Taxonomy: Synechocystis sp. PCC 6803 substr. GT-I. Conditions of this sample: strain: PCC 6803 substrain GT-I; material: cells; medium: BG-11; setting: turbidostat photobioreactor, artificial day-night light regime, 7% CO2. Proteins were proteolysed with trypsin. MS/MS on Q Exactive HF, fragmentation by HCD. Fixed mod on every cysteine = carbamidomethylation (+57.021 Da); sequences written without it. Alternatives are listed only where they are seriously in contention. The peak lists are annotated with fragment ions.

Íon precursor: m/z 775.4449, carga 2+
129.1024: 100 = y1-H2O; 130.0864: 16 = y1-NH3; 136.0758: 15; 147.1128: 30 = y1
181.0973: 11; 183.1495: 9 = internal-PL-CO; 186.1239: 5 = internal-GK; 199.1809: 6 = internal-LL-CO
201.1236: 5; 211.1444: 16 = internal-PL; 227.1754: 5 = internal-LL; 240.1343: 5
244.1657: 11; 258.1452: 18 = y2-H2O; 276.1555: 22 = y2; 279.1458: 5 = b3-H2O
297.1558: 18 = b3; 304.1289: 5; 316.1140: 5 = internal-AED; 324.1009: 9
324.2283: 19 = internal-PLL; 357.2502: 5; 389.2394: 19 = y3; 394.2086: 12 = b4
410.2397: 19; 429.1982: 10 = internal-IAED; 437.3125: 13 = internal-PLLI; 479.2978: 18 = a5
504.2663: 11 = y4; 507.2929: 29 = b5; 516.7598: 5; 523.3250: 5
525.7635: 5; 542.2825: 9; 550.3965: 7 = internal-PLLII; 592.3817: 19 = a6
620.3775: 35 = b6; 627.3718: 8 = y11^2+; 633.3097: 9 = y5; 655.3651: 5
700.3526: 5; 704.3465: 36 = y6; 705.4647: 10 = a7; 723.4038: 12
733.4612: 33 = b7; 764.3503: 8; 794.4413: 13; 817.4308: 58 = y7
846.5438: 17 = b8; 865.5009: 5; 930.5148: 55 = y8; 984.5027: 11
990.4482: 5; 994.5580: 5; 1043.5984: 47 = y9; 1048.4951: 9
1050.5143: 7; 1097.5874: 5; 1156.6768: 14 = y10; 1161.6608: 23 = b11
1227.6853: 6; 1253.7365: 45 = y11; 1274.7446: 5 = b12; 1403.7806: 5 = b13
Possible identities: {"[Gln->pyro-Glu]-QGKPLLIIAEDIEK": "99%"}
Explained intensity: 80%; Bonds covered: 11 of 13; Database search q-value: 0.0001; Protein's organism: Synechocystis sp.; Observed mass: 1548.875 Da